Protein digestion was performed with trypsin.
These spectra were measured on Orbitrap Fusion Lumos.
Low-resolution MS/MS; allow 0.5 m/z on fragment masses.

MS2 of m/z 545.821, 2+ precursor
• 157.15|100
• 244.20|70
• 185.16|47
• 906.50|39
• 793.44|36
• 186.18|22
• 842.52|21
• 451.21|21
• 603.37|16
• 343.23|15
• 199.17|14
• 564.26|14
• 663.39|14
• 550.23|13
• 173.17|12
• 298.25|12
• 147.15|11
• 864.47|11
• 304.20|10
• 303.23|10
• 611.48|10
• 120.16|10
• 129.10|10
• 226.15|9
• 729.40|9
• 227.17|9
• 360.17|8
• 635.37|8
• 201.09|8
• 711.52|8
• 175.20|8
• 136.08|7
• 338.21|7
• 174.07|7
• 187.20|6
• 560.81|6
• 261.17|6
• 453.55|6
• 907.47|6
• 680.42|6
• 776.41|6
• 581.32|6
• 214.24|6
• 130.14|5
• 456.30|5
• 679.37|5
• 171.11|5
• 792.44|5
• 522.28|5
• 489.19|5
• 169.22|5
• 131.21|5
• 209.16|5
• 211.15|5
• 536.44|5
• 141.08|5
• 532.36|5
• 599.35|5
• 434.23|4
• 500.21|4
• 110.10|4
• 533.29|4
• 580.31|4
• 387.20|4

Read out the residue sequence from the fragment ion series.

The precursor, m/z 545.821 with charge state 2+, has neutral mass 1089.627 Da.

y series from the C-terminal end, starting value H2O + H+ (19.018):
y1 147.15: +128.13 = K/Q
y2 244.20: +97.05 = P
y3 343.23: +99.03 = V
y4 456.30: +113.07 = L/I
y5 603.37: +147.07 = perhaps F, or M(+15.99)
y? 793.44: +190.07 = an unread stretch
y? 906.50: +113.06 = L/I
What remains between the final y ion and the whole peptide (MH+)? 184.13 = a gap that fits A + L/I, or P + S (order open)

b series read N-terminus first; origin at a proton (1.007):
b2 185.16: +184.15 = a gap that fits A + L/I, or P + S (order open)
b3 298.25: +113.09 = L/I
b? 635.37: +337.12 = an unread stretch

Result: {184.15}L{190.07}{147.07}LVP(K/Q), incomplete where a mass is shown. L = Leu or Ile.

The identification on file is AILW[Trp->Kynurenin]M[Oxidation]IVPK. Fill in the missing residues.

184.15: AI, 184.121 by calculation
190.07: W[Trp->Kynurenin], 190.074 by calculation
147.07: M[Oxidation], 147.035 by calculation
Peptide mass: 1089.626 Da (calculated).

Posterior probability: 0.90
Marked peaks: 147.15 [y(1)], 244.20 [y(2)], 343.23 [y(3)], 456.30 [y(4)], 603.37 [y(5)], 793.44 [y(6)], 906.50 [y(7)], 185.16 [b(2)], 298.25 [b(3)], 635.37 [b(5)], 129.10 [y(1)-H2O], 226.15 [y(2)-H2O], 776.41 [y(6)-NH3], 157.15 [a(2)], 907.47 [y(7) iso1]